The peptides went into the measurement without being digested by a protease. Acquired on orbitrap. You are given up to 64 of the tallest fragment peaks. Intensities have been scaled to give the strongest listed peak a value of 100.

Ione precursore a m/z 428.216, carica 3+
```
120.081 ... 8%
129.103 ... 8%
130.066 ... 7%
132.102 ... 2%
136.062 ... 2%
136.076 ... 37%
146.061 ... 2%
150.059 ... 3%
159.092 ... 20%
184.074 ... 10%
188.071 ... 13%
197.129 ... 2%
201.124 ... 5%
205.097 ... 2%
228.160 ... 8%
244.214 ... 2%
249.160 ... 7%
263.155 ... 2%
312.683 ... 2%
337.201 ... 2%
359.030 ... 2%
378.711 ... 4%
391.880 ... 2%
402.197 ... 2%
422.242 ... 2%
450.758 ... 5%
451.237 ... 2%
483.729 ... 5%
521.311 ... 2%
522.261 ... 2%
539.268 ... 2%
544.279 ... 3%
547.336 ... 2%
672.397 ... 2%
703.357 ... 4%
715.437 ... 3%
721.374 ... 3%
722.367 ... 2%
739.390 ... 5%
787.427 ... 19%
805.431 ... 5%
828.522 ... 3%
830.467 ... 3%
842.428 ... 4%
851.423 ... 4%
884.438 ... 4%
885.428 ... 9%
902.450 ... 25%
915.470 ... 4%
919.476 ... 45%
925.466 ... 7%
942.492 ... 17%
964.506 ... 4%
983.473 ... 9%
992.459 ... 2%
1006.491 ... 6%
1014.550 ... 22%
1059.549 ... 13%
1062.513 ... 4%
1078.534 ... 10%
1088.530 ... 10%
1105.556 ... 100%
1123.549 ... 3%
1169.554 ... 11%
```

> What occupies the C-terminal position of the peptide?
Residue: tryptophan (W).

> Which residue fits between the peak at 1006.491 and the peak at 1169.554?
Gap of 163.063 observed, consistent with residue mass 163.063 for tyrosine (Y).

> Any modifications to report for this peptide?
Yes; oxidation on M3.

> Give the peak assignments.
{"205.097": "y1", "703.357": "y5", "1006.491": "y7", "1169.554": "y8", "964.506": "b7", "1078.534": "b8", "842.428": "y6-17", "942.492": "y7-64", "1105.556": "y8-64", "1014.550": "b8-64", "249.160": "a2", "136.076": "immonium Y", "159.092": "immonium W"}

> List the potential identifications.
LYM(+15.99)RIRDNW
Conf.: 98%
Lower-ranked matches: none